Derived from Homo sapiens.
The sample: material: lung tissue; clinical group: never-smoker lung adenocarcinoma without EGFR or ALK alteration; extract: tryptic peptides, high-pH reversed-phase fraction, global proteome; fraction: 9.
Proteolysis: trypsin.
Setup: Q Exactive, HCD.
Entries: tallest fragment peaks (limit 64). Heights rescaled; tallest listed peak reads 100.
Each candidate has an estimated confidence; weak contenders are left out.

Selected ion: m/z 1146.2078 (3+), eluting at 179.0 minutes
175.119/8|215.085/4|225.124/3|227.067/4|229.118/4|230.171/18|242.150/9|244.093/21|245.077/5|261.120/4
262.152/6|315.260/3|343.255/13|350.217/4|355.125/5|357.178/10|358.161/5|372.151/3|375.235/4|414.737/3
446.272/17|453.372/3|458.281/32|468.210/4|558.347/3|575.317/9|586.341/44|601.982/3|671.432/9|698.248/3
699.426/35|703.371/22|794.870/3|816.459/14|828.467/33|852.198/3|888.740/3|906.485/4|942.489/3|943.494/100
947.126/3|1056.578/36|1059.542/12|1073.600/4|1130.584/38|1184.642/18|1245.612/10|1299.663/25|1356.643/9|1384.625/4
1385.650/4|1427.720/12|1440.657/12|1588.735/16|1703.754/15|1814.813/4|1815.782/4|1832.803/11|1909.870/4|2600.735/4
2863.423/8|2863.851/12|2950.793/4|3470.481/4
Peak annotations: 175.119 y1+, 262.152 y2+, 375.235 y3+, 446.272 y4+, 575.317 y5+, 703.371 y6+, 816.459 y7+, 1059.542 y9+, 1130.584 y10+, 1245.612 y11+, 343.255 b1+, 458.281 b2+, 586.341 b3+, 699.426 b4+, 828.467 b5+, 943.494 b6+, 1056.578 b7+, 1184.642 b8+, 1299.663 b9+, 1427.720 b10+, 1356.643 y12-H2O+, 1588.735 y14-CH4SO+, 1703.754 y15-CH4SO+, 1832.803 y16-CH4SO+, 315.260 a1+, 558.347 a3+, 671.432 a4+, 227.067 int. ED-H2O, 229.118 int. DL, 242.150 int. QI, 244.093 int. DQ, 245.077 int. ED, 357.178 int. DQI, 358.161 int. IED, 372.151 int. QDQ, 230.171 whole tag
First choice: (tmt)-IDQIEDLQDQLEDM(ox)MEDANEIQEALSR, toss-up, 55% / (tmt)-IDQIEDLQDQLEDMM(ox)EDANEIQEALSR, toss-up, 45%
The doubt is over which residue is modified.